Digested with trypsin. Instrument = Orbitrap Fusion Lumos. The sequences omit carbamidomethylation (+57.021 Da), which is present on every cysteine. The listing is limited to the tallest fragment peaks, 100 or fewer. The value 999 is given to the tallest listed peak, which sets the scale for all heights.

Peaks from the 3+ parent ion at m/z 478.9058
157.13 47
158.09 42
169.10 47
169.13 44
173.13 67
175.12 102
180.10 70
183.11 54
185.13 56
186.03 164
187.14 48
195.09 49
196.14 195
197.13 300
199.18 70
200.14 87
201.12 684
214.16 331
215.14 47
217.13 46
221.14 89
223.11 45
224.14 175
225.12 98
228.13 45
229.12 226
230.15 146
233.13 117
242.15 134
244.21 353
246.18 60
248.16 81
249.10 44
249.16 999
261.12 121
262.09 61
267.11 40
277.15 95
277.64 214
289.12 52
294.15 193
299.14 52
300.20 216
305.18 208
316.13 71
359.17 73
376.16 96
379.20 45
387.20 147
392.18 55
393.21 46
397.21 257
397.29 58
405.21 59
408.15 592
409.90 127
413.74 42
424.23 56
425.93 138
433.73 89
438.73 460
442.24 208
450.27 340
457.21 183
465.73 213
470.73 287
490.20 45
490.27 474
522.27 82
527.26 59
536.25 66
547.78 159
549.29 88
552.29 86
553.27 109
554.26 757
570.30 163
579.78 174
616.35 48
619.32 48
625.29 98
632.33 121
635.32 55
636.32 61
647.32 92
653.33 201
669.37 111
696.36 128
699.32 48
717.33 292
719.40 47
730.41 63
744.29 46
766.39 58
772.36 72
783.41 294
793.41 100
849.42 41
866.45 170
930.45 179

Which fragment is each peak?
* 249.16 = a2
* 490.27 = y9-64^2
* 783.41 = y7
* 465.73 = y8^2
* 442.24 = y4
* 305.18 = y3
* 457.21 = y8-17^2
* 930.45 = y8
* 579.78 = y10^2
* 866.45 = y8-64
* 570.30 = y5
* 547.78 = y10-64^2
* 230.15 = y2-18
* 669.37 = y6
* 553.27 = y5-17
* 376.16 = internal DIM[Oxidation]
* 277.15 = b2
* 433.73 = y8-64^2
* 552.29 = y5-18
* 522.27 = y9^2
* 248.16 = y2
* 636.32 = y11^2
* 766.39 = y7-17
* 424.23 = y4-18
* 392.18 = b3
* 490.20 = internal DIM[Oxidation]N

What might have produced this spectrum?
YIDIM[Oxidation]NVQHGTK 99%

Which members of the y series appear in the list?
y2, y3, y4, y5, y6, y7, y8, y9, y10 and y11.